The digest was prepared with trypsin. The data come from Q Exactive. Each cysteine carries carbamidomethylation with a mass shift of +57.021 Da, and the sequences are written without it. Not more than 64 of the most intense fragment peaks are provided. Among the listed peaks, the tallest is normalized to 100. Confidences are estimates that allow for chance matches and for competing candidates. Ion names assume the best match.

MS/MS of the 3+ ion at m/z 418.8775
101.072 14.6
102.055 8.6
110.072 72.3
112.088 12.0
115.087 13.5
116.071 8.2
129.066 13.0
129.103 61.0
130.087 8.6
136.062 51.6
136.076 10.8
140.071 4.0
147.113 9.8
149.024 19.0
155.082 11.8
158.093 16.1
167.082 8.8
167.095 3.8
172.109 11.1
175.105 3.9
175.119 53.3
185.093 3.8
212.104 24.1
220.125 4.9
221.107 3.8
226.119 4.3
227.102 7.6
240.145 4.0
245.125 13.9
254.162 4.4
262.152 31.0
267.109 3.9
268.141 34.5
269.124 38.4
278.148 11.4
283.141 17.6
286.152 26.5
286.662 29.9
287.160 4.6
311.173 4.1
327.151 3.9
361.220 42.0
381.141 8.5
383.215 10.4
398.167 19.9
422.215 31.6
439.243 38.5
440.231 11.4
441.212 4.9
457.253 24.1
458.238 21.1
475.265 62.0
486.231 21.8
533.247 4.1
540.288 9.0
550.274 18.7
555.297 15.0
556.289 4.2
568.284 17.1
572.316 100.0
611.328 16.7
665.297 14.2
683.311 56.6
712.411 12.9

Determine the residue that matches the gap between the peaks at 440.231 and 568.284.
A gap of 128.053 fits glutamine (Q), residue mass 128.059.

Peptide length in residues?
It has 11 residues.

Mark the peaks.
175.119 = y1 | 262.152 = y2 | 361.220 = y3 | 475.265 = y4 | 572.316 = y5 | 286.662 = y5²⁺ | 286.152 = b2 | 440.231 = b4 | 568.284 = b5 | 683.311 = b6 | 158.093 = y1-NH3 | 245.125 = y2-NH3 | 172.109 = y3-H2O²⁺ | 457.253 = y4-H2O | 458.238 = y4-NH3 | 555.297 = y5-NH3 | 278.148 = y5-NH3²⁺ | 268.141 = b2-H2O | 269.124 = b2-NH3 | 422.215 = b4-H2O | 212.104 = b4-NH3²⁺ | 550.274 = b5-H2O | 665.297 = b6-H2O | 102.055 = a1 | 540.288 = a5 | 155.082 = int. PG | 254.162 = int. RP | 283.141 = int. PGQ | 311.173 = int. PNV | 398.167 = int. PGQD | 439.243 = int. RPGQ | 101.072 = imm. Q | 112.088 = imm. R-NH3

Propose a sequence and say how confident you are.
ERPGQDPNVSR (99%)